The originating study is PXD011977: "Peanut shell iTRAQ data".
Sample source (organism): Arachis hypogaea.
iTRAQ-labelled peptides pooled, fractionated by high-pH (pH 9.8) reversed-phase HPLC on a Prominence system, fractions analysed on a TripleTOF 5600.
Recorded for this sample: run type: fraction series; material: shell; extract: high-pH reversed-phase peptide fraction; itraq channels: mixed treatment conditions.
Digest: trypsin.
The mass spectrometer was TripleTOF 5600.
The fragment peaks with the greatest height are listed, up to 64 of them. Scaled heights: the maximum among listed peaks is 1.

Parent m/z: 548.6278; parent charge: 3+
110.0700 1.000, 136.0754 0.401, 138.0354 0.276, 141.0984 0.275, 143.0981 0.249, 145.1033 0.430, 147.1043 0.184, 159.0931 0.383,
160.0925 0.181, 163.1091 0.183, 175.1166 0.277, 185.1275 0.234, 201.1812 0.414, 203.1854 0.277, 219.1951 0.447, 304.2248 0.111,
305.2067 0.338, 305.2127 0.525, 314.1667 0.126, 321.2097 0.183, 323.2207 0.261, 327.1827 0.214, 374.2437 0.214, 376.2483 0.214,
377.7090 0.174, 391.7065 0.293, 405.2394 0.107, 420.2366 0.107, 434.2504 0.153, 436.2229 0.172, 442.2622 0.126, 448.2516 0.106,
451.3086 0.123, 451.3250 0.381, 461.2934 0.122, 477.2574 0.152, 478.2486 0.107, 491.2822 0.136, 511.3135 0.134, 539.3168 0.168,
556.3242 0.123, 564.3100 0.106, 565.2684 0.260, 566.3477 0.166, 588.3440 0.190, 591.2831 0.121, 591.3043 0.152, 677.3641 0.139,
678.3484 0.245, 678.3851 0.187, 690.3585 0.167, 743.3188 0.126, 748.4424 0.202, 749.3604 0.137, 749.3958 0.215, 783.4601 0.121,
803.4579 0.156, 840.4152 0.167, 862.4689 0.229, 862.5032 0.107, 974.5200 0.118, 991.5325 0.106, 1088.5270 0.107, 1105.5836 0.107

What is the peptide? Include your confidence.
(itraq8)-PHNELALEFNR
Confidence: confident

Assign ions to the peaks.
110.0700 Imm-H; 175.1166 y1; 314.1667 internal-ELA; 327.1827 b3++; 391.7065 b4++; 436.2229 y3; 448.2516 b5++; 539.3168 b2; 565.2684 y4; 678.3484 y5; 749.3958 y6; 862.4689 y7; 991.5325 y8; 1088.5270 y9-NH3; 1105.5836 y9

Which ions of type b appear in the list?
b2, b3, b4 and b5.

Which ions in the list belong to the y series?
y1, y3, y4, y5, y6, y7, y8 and y9.

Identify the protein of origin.
GDSL esterase/lipase (Ahy_A05g022561, A0A445D0X7), residues 257 to 267 (not unique: other genes encoding it, 1).

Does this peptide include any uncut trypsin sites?
Count: 0.